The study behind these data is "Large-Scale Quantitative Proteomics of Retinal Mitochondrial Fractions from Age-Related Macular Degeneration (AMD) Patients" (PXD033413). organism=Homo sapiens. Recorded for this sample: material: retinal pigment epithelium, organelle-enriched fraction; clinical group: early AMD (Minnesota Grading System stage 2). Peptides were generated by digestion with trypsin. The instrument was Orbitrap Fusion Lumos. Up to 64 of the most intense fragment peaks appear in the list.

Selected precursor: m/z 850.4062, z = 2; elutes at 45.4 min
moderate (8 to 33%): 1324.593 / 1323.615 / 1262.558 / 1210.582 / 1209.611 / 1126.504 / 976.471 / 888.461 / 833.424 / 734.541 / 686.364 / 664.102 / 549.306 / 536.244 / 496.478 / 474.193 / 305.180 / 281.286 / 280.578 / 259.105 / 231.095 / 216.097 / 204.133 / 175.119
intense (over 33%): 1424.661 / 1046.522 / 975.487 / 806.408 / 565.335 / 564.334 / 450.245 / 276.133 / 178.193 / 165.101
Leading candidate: FQTNYASTTHLMTGK, probability 0.99
Calculated mass: 1698.8036 Da
Intensity explained: 42%
Backbone bonds with an ion: 10 of 14
Source protein: Bridge-like lipid transfer protein family member 1 (BLTP1, Q2LD37)
Location: 3842-3856
Protein's organism: Homo sapiens
Observed mass: 1698.798 Da
Marked peaks: 204.133 = y2; 216.097 = internal TN; 259.105 = b2-NH3; 276.133 = b2; 305.180 = y3; 474.193 = b4-NH3; 549.306 = y5; 686.364 = y6; 888.461 = y8; 975.487 = y9; 1046.522 = y10; 1209.611 = y11; 1323.615 = y12; 1424.661 = y13